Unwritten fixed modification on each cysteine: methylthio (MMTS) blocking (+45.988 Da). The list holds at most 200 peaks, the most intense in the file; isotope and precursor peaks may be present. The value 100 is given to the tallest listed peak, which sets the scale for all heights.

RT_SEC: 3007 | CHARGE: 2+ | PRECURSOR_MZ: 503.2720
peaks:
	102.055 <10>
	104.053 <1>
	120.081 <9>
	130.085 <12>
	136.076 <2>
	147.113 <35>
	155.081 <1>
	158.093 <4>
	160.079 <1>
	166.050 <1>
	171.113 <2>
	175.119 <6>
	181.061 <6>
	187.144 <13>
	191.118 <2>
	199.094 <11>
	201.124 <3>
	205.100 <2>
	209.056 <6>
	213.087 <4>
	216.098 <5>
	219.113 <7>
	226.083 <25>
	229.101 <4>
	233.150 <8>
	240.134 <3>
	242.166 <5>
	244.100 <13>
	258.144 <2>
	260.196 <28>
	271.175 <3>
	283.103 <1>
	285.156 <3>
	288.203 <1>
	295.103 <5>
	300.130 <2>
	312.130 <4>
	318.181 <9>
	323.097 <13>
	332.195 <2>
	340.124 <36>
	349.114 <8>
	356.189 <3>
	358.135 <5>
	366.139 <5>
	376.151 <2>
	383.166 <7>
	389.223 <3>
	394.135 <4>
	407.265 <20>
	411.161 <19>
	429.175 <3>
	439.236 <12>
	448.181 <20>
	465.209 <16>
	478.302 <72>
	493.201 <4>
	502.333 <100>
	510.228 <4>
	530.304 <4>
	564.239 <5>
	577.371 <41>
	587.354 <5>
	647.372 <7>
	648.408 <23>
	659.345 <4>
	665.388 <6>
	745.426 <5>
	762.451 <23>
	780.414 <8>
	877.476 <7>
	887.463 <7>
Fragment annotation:
- y1, 147.113
- y2, 260.196
- y3, 407.265
- y4, 478.302
- y5, 577.371
- y6, 648.408
- y7, 762.451
- b3, 358.135
- b4, 429.175
- y1-17, 130.085
- y7-17, 745.426
- b2-18, 226.083
- b3-18, 340.124
- b4-18, 411.161
- b5-18, 510.228
- a1, 102.055
- a2, 216.098
- internal AV, 171.113
- internal AF-28, 191.118
- internal AF, 219.113
- internal NAV, 285.156
- internal NNA, 300.130
- internal VAF, 318.181
- internal AFI, 332.195
- immonium F, 120.081
ID: ENNAVAFIK - high, 99%
Precursor mass error: +0.3 ppm
Intensity explained: 53%
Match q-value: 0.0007
Neutral mass: 1004.529 Da
Residues the ladder does not order: E1-N2

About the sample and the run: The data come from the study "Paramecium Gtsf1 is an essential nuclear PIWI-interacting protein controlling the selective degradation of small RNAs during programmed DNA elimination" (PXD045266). Source organism: Paramecium triaurelia. Anti-FLAG M2 agarose IP of whole-cell lysates; on-bead TCEP/MMTS reduction-alkylation and trypsin digestion; nano-LC RP-18 (0-35% ACN, 160 min) on an Orbitrap Elite with data-dependent MS/MS; label-free quantification. Sample conditions: strain: 51; material: whole cells; time: about 1.5 h before onset of autogamy; extract: anti-FLAG immunoprecipitation. The sample was digested using trypsin. Measured on LTQ Orbitrap Elite.